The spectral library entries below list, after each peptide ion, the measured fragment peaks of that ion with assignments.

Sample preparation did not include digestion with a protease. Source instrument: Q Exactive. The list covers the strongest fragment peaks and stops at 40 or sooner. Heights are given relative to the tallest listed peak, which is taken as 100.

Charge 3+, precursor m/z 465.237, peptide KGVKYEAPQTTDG
- 141.102 = 22
- 143.118 = 22
- 156.029 = 43
- 167.082 = 20
- 173.056 = 46 [y2-H2O]
- 175.119 = 16
- 185.092 = 30
- 187.108 = 29
- 191.066 = 100 [y2]
- 217.082 = 36 [TD internal]
- 226.119 = 60 [PQ internal]
- 284.624 = 17
- 285.192 = 16 [b3]
- 292.129 = 15
- 309.156 = 30
- 317.140 = 19
- 340.129 = 23
- 375.199 = 14
- 380.206 = 15 [b7-NH3++]
- 384.202 = 21
- 388.718 = 25 [b7++]
- 423.247 = 15
- 437.245 = 65 [b8++]
- 445.759 = 57
- 454.199 = 24
- 457.240 = 15
- 476.284 = 38
- 492.761 = 20 [b9-NH3++]
- 499.256 = 15
- 501.273 = 36 [b9++]
- 542.793 = 28 [b10-H2O++]
- 551.798 = 16 [b10++]
- 568.241 = 24
- 613.342 = 14
- 648.337 = 20
- 759.406 = 19 [b7-NH3]
- 776.430 = 96 [b7]
- 859.471 = 18
- 877.480 = 14
- 1001.538 = 16 [b9]
Confidence: near certain, 99%